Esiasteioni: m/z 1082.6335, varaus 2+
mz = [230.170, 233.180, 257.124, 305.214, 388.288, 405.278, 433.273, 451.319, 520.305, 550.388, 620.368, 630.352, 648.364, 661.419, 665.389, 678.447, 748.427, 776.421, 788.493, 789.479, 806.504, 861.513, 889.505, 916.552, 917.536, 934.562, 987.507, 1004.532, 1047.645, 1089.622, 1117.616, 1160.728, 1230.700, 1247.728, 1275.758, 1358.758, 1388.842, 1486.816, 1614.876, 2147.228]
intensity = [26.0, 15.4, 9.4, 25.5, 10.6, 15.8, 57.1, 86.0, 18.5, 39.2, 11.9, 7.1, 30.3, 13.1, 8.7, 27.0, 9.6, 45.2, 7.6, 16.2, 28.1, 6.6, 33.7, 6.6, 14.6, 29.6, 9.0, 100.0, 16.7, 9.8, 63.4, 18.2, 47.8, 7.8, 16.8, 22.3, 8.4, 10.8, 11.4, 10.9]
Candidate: (+304.21)-QSQQLDLLQQQVK(+304.21)
Estimated confidence: 99%
Other candidates: none in contention
Modified residues: a TMTpro tag on the N-terminus and a TMTpro tag on K13 | Elemental formula: C82[13C]14H164N22[15N]4O29 | Calculated monoisotopic mass: 2163.2509 Da | Explained intensity: 91% | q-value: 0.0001 | Protein match: Ankycorbin (Rai14, Q9EP71) | Position in protein: 913-925 | Observed mass: 2163.252 Da | Order taken from the database: none
Fragment assignments:
internal QQ: 257.12
tag ion: 305.21
a1+: 405.28
b1+: 433.27
y1+: 451.32
b2+: 520.31
y2+: 550.39
a3+: 620.37
b3-H2O+: 630.35
b3+: 648.36
y3-NH3+: 661.42
y3+: 678.45
a4+: 748.43
b4+: 776.42
y4-H2O+: 788.49
y4-NH3+: 789.48
y4+: 806.50
a5+: 861.51
b5+: 889.51
y5-NH3+: 917.54
y5+: 934.56
b6-NH3+: 987.51
b6+: 1004.53
y6+: 1047.65
a7+: 1089.62
b7+: 1117.62
y7+: 1160.73
b8+: 1230.70
y8+: 1275.76
b9+: 1358.76
y9+: 1388.84
b10+: 1486.82
b11+: 1614.88

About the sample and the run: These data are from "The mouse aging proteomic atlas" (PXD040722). The biological material was derived from Mus musculus. Experimental condition: strain: C57BL/6J; genotype: wild type; mixed in run: ages 6, 15, 24 and 30 months. Peptides were produced with trypsin as the protease. MS used: Orbitrap Fusion Lumos.